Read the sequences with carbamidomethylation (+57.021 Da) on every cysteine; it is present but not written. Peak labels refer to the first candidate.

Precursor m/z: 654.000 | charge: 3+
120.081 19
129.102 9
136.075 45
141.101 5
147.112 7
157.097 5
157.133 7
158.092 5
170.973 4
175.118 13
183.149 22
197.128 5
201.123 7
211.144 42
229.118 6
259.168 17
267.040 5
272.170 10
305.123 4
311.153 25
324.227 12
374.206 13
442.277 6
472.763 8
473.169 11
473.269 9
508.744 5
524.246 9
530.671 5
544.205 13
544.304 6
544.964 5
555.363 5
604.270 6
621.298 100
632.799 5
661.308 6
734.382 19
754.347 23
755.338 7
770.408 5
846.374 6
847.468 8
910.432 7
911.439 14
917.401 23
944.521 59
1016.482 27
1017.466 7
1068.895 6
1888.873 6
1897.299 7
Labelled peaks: 136.08 -> imm(Y), 141.10 -> a2+, 158.09 -> y1-NH3+, 175.12 -> y1+, 183.15 -> internal PL-CO, 197.13 -> internal VP, 211.14 -> internal PL, 311.15 -> y5++, 324.23 -> internal PLL, 374.21 -> internal PLY, 472.76 -> y8++, 473.17 -> internal PDME, 473.27 -> y8++ isotope, 524.25 -> y4+, 544.21 -> b5+, 604.27 -> y5-NH3+, 621.30 -> y5+, 734.38 -> y6+, 754.35 -> b7+, 847.47 -> y7+, 917.40 -> b8+, 944.52 -> y8+, 1016.48 -> b9+
Interpretation: APDMEPLYVPLLPGYER
Confidence in the match: 99%
PTMs: none | Formula: C91H138N20O26S | Theoretical neutral mass: 1958.9812 Da | Explained intensity: 71% | Protein's organism: Marchantia polymorpha

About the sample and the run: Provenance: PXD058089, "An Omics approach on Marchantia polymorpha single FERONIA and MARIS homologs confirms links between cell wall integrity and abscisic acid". Source species: Marchantia polymorpha. Cleavage enzyme: trypsin. Spectra were recorded on Q Exactive Plus using HCD fragmentation.